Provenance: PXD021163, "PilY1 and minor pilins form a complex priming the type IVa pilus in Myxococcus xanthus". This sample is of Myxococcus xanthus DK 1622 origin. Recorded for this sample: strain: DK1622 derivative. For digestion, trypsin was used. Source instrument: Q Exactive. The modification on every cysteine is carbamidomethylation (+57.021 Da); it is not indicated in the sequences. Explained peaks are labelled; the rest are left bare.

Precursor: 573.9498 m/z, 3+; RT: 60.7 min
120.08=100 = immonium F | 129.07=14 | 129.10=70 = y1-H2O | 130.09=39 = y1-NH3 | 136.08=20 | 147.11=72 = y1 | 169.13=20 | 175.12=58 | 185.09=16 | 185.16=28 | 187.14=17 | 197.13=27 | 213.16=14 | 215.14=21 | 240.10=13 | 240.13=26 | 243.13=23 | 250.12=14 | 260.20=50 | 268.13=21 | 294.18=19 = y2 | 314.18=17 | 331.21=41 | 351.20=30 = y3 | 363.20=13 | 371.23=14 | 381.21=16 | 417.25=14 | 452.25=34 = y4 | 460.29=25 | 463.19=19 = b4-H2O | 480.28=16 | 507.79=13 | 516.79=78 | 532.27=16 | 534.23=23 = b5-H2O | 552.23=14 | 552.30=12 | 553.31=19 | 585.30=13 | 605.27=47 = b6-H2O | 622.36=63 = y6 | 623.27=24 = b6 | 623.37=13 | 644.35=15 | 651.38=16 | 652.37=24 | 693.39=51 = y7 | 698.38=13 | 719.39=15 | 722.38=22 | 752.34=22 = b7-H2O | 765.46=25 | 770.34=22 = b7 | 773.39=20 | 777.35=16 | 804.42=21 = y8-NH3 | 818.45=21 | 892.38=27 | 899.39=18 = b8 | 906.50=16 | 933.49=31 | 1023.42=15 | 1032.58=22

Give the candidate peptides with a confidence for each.
EDVHAAFEQAGLTGFK
Confidence in the match: very high, 99%
Other candidates: none

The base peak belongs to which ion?
At m/z 120.08: immonium F, corresponding to the immonium ion of phenylalanine.